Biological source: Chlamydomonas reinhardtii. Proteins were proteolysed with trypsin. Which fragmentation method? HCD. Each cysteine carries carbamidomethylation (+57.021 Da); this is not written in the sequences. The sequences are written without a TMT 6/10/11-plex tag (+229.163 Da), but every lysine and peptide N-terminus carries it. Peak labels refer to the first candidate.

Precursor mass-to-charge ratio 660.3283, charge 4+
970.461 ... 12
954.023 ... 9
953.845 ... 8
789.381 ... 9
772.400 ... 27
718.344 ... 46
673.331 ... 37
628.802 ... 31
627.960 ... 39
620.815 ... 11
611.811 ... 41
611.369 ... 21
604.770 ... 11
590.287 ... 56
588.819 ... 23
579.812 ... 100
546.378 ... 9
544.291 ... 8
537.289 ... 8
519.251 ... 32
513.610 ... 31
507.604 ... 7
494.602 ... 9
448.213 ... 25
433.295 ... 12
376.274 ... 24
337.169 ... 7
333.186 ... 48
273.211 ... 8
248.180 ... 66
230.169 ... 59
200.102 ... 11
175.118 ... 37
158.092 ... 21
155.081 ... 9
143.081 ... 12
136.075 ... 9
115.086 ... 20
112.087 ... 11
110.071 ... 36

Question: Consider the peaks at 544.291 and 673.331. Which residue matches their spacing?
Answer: Here the gap is 129.040, a match for glutamate (E) with its residue mass of 129.043.

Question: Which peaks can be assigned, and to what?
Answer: y1 175.118 | y3 333.186 | y4 448.213 | y5 519.251 | y6 590.287 | y8 718.344 | y9 789.381 | b3 544.291 | b4 673.331 | b5 772.400 | y1-NH3 158.092 | b7-H3PO4 970.461 | GAA internal 200.102 | immonium R-NH3 112.087 | intact tag 230.169

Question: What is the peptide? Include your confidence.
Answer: {"DQAEVES[Phospho]PKGGAAAAGAAADTGR": 0.99}

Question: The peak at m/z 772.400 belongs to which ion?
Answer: m/z 772.400, ion b5, the first 5 residues (DQAEV), charge 1+.

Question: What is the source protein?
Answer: Endonuclease/exonuclease/phosphatase domain-containing protein (CHLRE_07g330900v5, A0A2K3DJY3), residues 714 to 736.

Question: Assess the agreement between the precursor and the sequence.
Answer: Since the calculated m/z is 660.3273, the error works out to +1.5 ppm.

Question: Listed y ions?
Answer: y1, y3, y4, y5, y6, y8 and y9.